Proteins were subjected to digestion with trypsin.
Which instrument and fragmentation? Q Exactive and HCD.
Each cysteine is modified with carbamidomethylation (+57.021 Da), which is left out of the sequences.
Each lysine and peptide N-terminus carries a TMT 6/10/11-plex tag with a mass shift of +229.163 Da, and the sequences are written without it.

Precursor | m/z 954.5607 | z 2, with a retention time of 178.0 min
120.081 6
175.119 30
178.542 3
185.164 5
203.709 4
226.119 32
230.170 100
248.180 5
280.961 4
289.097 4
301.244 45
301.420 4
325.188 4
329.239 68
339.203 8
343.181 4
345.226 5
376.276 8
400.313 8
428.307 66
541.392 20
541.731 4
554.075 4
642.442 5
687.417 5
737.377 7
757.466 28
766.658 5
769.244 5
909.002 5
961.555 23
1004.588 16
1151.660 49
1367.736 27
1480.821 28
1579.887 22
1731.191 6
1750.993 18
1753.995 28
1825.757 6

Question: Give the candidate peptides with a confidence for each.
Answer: {"VVITDFGLFGISGVVR": "99%"}

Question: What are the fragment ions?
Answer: 120.081: imm F, 175.119: y1, 230.170: intact tag, 301.244: a1, 329.239: b1, 400.313: a2, 428.307: b2, 541.392: b3, 642.442: b4, 687.417: y7, 757.466: b5, 961.555: b7, 1004.588: y10, 1151.660: y11, 1367.736: y13, 1480.821: y14, 1579.887: y15

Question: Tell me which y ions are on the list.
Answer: y1, y7, y10, y11, y13, y14 and y15.

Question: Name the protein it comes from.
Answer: Kinase suppressor of Ras 1 (KSR1, Q8IVT5), residues 746 to 761.

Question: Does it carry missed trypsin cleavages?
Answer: None present.